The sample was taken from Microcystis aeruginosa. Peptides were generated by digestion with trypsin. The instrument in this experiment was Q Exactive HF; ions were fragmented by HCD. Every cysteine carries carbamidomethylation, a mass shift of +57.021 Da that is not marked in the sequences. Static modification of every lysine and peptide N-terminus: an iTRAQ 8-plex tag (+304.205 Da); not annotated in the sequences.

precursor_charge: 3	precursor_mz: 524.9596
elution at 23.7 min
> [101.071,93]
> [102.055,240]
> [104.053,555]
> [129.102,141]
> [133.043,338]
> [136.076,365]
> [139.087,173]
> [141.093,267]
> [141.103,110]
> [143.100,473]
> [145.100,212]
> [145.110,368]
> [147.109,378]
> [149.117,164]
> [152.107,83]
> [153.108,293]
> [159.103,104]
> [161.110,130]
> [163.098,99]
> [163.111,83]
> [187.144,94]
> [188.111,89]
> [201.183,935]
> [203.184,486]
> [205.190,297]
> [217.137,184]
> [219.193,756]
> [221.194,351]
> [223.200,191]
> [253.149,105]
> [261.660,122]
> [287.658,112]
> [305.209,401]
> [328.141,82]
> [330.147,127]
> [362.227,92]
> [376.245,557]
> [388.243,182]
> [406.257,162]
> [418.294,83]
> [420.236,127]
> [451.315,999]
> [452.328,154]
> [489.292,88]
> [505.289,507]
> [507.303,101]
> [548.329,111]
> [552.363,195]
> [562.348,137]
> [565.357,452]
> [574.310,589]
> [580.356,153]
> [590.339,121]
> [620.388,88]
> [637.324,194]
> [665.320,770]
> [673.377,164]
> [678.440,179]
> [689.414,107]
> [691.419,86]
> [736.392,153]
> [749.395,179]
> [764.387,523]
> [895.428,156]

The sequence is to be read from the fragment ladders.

Since the precursor at m/z 524.9596 has charge 3+, its neutral mass is 1571.857 Da.

The y series is read from the C-terminus and starts from water plus a proton (19.018):
y1 451.315: +432.297 = K(+304.21)
y2 565.357: +114.042 = N
y3 678.440: +113.083 = L/I
From: last y ion; to: whole peptide (MH+); difference: 894.42 = a gap, not read here

The b series is read from the N-terminus and starts from a proton (1.007):
b1 376.245: +375.238 = A with the terminal +304.21
b2 505.289: +129.044 = E
b3 665.320: +160.031 = C(+57.02)
b4 764.387: +99.067 = V
b5 895.428: +131.041 = M
Whole peptide (MH+, less water) minus the last b ion: 659.43 = a gap, not read here

The peptide in the match is AECVMLNK, at 1571.862 Da by calculation. The mass differences alone cannot distinguish L from I.

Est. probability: 99%
Fragment ions: {"451.32": "y1", "565.36": "y2", "678.44": "y3", "376.25": "b1", "505.29": "b2", "665.32": "b3", "764.39": "b4", "895.43": "b5", "548.33": "y2-NH3", "637.32": "a3", "736.39": "a4", "102.06": "imm E", "104.05": "imm M", "133.04": "imm C(cam)", "305.21": "cleaved tag"}